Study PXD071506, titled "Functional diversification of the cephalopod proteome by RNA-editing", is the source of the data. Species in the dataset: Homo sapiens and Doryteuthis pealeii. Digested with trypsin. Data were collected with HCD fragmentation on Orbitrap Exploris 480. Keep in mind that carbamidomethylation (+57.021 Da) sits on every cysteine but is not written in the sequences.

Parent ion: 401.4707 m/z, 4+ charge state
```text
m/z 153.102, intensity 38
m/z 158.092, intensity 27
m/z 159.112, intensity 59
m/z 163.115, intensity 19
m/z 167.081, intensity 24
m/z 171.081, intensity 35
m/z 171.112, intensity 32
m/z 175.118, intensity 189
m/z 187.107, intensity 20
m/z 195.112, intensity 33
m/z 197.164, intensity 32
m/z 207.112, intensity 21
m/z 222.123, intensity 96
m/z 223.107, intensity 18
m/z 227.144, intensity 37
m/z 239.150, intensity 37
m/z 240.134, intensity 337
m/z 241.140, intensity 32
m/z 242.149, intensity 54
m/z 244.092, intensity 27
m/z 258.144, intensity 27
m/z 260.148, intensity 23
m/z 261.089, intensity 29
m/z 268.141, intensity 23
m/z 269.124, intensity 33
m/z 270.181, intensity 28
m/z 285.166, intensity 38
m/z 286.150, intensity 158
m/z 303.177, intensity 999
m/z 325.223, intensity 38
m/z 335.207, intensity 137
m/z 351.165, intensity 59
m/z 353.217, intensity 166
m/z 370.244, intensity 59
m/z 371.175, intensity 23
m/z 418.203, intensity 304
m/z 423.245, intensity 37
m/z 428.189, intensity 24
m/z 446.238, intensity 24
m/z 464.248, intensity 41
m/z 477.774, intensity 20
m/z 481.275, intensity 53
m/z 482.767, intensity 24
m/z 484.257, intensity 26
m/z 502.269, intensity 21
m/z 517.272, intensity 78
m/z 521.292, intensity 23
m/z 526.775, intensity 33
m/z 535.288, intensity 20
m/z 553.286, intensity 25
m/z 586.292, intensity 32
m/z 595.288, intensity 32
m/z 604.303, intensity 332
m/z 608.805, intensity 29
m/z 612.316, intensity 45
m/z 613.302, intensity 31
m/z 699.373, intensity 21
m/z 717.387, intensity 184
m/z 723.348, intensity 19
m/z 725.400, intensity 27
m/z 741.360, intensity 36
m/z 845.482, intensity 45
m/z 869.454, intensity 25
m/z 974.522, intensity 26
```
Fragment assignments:
175.118 y(1) +R
303.177 y(2) +Q
418.203 y(3) +D
517.272 y(4) +V
604.303 y(5) +S
717.387 y(6) +L
845.482 y(7) +K
423.245 y(7)++
974.522 y(8) +E
553.286 y(9)++ +M
370.244 b(3) +QKL
158.092 y(1)-NH3
285.166 y(2)-H2O
286.150 y(2)-NH3
586.292 y(5)-H2O
699.373 y(6)-H2O
608.805 y(10)-NH3++
239.150 b(2)-H2O
240.134 b(2)-NH3
353.217 b(3)-NH3
481.275 b(4)-NH3
241.140 b(4)-NH3++
612.316 b(5)-NH3
741.360 b(6)-NH3
869.454 b(7)-NH3
535.288 b(9)-NH3++
159.112 SV-CO internal
187.107 SV internal
242.149 LQ internal
244.092 DQ internal
258.144 EK internal
261.089 ME internal
502.269 MEKL internal
Rank 1: QKLQMEKLSVDQR, 99%
Backbone bonds with an ion: 10 of 12; Residues whose order the peaks leave open: Q1-L3